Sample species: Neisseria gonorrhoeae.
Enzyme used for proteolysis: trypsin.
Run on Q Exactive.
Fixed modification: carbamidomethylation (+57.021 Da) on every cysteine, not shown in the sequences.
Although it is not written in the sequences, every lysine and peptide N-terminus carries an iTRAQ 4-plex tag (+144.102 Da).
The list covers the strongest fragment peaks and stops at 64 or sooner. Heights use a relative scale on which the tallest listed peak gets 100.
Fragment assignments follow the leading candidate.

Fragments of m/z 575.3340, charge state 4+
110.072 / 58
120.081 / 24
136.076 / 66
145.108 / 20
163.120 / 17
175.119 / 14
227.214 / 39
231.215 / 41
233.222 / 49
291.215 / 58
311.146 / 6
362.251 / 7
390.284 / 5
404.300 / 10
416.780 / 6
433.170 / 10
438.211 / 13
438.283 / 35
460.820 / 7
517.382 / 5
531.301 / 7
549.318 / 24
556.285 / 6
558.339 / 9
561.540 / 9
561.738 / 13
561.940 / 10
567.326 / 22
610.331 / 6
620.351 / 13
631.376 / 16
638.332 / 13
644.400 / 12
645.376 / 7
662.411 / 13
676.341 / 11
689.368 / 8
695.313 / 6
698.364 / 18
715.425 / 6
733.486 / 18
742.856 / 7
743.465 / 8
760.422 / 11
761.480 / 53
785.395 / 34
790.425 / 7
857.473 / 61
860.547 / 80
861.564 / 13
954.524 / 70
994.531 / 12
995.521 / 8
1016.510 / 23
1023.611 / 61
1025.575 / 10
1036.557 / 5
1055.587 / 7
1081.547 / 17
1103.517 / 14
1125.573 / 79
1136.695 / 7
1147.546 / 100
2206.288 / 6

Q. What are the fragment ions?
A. 110.07 H immonium, 136.08 Y immonium, 145.11 tag ion, 175.12 y1, 631.38 y5, 644.40 b4-H2O, 645.38 b4-NH3, 662.41 b4, 733.49 a5, 743.47 b5-H2O, 760.42 y6, 761.48 b5, 857.47 y7, 860.55 b6, 954.52 y8, 1023.61 b7, 1025.58 y9, 1136.70 b8

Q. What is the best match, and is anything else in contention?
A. KSGTVVYLHAPPETLLER (prob. 0.99)

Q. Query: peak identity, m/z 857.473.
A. Peak m/z 857.473 -> y7: the last 7 residues (PETLLER), charge 1+.